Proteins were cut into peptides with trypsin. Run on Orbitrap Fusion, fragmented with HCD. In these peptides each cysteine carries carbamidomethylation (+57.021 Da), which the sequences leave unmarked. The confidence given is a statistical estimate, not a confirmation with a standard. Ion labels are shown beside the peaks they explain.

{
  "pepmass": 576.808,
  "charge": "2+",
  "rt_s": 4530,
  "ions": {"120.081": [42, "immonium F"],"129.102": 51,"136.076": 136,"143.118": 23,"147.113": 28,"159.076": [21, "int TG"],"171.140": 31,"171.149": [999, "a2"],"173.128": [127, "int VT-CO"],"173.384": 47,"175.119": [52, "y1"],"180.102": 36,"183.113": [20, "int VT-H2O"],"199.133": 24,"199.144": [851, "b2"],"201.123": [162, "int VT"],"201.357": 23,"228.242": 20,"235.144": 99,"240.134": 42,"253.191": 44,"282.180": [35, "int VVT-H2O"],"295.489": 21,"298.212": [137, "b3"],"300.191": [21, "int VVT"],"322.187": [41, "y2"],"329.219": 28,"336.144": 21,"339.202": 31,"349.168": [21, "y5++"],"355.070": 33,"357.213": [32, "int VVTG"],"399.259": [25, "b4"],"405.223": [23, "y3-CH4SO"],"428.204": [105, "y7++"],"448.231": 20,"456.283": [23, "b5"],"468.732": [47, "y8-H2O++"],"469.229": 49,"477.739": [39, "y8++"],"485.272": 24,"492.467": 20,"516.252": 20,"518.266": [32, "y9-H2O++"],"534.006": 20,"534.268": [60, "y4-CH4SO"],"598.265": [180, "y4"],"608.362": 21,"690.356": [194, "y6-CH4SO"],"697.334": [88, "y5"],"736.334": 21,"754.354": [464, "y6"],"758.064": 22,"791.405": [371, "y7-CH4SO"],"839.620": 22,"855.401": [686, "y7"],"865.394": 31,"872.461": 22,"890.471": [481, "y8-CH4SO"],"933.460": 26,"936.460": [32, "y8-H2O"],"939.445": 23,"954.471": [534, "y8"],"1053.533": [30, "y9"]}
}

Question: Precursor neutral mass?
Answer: 1151.601 Da, where the mass equals 2 times (m/z − 1.00728).

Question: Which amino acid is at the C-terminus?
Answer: R (arginine).

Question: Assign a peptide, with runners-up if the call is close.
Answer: VVVTGVEM(+15.99)FR
P(correct): 99%
Next best: none